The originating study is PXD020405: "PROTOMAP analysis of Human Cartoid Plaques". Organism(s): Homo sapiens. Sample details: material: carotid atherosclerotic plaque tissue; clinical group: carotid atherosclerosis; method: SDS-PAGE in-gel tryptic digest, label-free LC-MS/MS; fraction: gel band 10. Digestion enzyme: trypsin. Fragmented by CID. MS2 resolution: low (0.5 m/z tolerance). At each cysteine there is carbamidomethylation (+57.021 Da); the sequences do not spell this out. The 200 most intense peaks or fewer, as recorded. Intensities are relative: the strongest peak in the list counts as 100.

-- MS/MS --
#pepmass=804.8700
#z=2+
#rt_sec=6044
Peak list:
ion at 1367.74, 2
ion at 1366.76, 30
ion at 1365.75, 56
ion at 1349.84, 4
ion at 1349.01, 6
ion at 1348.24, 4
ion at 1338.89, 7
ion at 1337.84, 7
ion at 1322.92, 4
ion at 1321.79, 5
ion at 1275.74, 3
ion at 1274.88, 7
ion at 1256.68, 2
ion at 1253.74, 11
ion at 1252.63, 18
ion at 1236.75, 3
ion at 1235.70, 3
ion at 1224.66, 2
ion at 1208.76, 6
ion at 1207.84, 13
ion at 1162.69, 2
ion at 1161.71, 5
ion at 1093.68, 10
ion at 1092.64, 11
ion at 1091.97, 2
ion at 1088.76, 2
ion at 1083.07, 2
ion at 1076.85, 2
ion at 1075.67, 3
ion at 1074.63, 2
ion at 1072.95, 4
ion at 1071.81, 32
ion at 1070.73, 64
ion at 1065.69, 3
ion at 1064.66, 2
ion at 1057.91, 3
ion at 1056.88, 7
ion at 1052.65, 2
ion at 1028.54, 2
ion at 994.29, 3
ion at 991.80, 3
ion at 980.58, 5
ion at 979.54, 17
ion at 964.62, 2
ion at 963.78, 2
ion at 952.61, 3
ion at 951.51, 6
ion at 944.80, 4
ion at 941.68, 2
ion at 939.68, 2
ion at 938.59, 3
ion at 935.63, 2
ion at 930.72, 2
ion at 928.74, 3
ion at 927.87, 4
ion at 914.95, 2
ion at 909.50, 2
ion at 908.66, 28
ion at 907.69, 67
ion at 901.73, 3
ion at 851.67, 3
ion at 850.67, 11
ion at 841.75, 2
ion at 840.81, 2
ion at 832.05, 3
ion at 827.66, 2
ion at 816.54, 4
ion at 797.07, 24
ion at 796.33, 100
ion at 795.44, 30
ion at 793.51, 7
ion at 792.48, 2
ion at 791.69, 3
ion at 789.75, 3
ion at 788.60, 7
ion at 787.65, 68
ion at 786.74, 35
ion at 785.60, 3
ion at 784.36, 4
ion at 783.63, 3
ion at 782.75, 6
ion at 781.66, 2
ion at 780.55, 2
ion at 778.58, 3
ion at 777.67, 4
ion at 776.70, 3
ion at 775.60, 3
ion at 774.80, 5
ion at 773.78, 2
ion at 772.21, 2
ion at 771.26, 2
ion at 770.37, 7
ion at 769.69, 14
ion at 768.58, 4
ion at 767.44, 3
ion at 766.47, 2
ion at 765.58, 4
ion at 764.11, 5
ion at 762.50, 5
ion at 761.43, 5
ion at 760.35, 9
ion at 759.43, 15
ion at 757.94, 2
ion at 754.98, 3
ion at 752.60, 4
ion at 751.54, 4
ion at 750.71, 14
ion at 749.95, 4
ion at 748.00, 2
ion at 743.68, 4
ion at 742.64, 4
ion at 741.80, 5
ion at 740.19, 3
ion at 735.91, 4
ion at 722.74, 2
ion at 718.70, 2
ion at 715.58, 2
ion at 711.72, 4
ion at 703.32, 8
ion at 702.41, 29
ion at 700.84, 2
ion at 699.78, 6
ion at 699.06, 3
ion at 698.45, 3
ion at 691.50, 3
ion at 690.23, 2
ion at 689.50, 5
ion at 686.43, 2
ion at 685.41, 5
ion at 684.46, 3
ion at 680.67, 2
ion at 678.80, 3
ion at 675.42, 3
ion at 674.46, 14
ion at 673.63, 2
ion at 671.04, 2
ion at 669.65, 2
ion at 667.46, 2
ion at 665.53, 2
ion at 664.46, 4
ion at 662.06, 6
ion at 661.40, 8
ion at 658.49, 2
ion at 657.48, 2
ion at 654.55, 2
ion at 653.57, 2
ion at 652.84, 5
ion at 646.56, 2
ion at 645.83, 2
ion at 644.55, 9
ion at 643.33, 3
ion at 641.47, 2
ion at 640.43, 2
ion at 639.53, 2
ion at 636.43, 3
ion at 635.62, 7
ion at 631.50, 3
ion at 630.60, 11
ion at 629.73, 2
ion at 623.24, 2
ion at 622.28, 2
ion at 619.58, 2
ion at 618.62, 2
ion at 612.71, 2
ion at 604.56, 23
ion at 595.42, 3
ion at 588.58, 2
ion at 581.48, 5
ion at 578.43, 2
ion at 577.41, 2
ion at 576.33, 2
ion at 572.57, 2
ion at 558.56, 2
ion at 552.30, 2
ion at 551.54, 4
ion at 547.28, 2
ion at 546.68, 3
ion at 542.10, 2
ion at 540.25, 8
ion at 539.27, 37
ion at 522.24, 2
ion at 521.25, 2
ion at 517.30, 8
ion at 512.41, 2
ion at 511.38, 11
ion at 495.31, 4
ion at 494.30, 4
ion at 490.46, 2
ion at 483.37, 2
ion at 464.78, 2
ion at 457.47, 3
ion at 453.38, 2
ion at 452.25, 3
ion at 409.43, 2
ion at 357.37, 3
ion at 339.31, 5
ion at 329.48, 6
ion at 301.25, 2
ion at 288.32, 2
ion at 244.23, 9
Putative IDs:
1. (fo)-CVNHYGGYLCLPK (85%)
Modified residues: formylation on the N-terminus
Mass error: +1.8 ppm
Protein: EGF-containing fibulin-like extracellular matrix protein 1 (EFEMP1, Q12805)
Taxon: Homo sapiens
Precursor neutral mass: 1607.725 Da
Marked peaks: 244.23: y(2); 357.37: y(3); 630.60: y(5); 850.67: y(7); 907.69: y(8); 1070.73: y(9); 1207.84: y(10); 604.56: y(10)^2; 1321.79: y(11); 661.40: y(11)^2; 539.27: b(4); 702.41: b(5); 759.43: b(6); 816.54: b(7); 979.54: b(8); 1092.64: b(9); 1252.63: b(10); 1365.75: b(11); 684.46: b(5)-H2O; 685.41: b(5)-NH3; 511.38: a(4); 674.46: a(5); 796.33: precursor-H2O^2; 540.25: b(4)+i; 631.50: y(5)+i; 686.43: b(5)-NH3+i; 703.32: b(5)+i; 760.35: b(6)+i; 851.67: y(7)+i; 908.66: y(8)+i; 980.58: b(8)+i; 1071.81: y(9)+i; 1208.76: y(10)+i; 1253.74: b(10)+i; 1322.92: y(11)+i; 1366.76: b(11)+i